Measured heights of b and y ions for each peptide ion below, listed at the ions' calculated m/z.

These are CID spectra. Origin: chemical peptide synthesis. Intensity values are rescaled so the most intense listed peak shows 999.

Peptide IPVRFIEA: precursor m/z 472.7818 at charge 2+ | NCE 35
(211.144, 40) b2|(219.098, 50) y2|(307.195, 10) b5++|(310.213, 10) b3|(363.737, 40) b6++|(416.240, 999) y7++|(428.258, 809) b7++|(466.314, 10) b4|
(613.382, 40) b5|(635.351, 40) y5|(726.466, 300) b6|(734.420, 140) y6|(831.472, 190) y7|(855.509, 70) b7

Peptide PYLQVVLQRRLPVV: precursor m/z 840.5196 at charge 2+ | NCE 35
(261.123, 235) b2|(314.207, 118) y3|(374.207, 235) b3|(502.266, 353) b4|(583.393, 353) y5|(601.334, 353) b5|(627.378, 999) b10++|(653.919, 118) y11++|
(683.919, 176) b11++|(700.403, 235) b6|(710.462, 235) y12++|(732.446, 59) b12++|(781.980, 470) b13++|(813.487, 118) b7|(980.636, 59) y8|(1079.705, 118) y9|
(1097.647, 176) b9

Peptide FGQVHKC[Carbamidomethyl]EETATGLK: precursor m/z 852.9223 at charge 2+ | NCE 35
(260.197, 13) y2|(317.218, 120) y3|(333.156, 200) b3|(418.266, 160) y4|(432.224, 80) b4|(489.303, 107) y5|(493.729, 27) b8++|(558.251, 53) b9++|
(568.784, 13) y10++|(569.283, 626) b5|(590.351, 266) y6|(608.774, 27) b10++|(637.314, 293) y11++|(644.293, 67) b11++|(686.848, 133) y12++|(694.817, 40) b12++|
(697.378, 453) b6|(719.393, 213) y7|(723.328, 306) b13++|(750.877, 40) y13++|(779.870, 653) b14++|(986.451, 213) b8|(1008.467, 999) y9|(1115.494, 240) b9|
(1136.562, 853) y10|(1216.542, 80) b10|(1273.620, 639) y11|(1287.579, 146) b11|(1372.689, 93) y12|(1388.626, 120) b12|(1445.648, 53) b13|(1558.732, 53) b14

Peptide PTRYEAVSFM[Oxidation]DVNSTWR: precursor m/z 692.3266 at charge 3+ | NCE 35
(199.108, 10) b2|(275.143, 20) y4++|(324.161, 40) b5++|(355.209, 60) b3|(359.680, 80) b6++|(361.198, 170) y2|(381.698, 40) y6++|(409.214, 110) b7++|
(439.212, 20) y7++|(452.730, 110) b8++|(462.246, 170) y3|(512.729, 190) y8++|(518.272, 90) b4|(526.264, 120) b9++|(549.278, 340) y4|(586.264, 340) y9++|
(599.782, 270) b10++|(629.780, 519) y10++|(647.315, 200) b5|(657.295, 999) b11++|(663.321, 999) y5|(679.314, 180) y11++|(706.829, 280) b12++|(714.832, 110) y12++|
(718.352, 240) b6|(762.389, 270) y6|(763.851, 240) b13++|(779.354, 60) y13++|(807.367, 90) b14++|(817.420, 659) b7|(857.891, 90) b15++|(860.885, 80) y14++|
(877.416, 500) y7|(904.452, 290) b8|(938.936, 80) y15++|(950.930, 100) b16++|(989.460, 40) y16++|(1024.452, 250) y8|(1051.521, 150) b9|(1171.520, 60) y9|
(1198.556, 20) b10|(1258.552, 100) y10|(1313.583, 40) b11

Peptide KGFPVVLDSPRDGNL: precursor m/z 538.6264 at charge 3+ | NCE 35
(314.694, 30) b6++|(336.177, 50) y6++|(371.237, 160) b7++|(379.693, 70) y7++|(418.193, 20) y4|(428.750, 90) b8++|(437.207, 60) y8++|(472.266, 230) b9++|
(493.749, 80) y9++|(520.792, 40) b10++|(529.313, 100) b5|(598.843, 30) b11++|(628.382, 300) b6|(641.344, 30) y12++|(656.356, 20) b12++|(671.347, 150) y6|
(684.867, 40) b13++|(741.466, 390) b7|(741.889, 999) b14++|(743.388, 490) y14++|(758.379, 70) y7|(856.493, 90) b8|(873.406, 120) y8|(943.525, 20) b9|
(986.490, 10) y9

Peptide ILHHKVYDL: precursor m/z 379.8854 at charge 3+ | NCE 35
(132.102, 130) y1|(227.175, 80) b2|(247.129, 20) y2|(251.150, 50) b4++|(315.198, 30) b5++|(364.234, 869) b3|(387.711, 50) y6++|(446.264, 90) b7++|
(456.240, 769) y7++|(503.777, 999) b8++|(512.782, 759) y8++|(629.388, 10) b5|(637.356, 20) y5|(774.414, 30) y6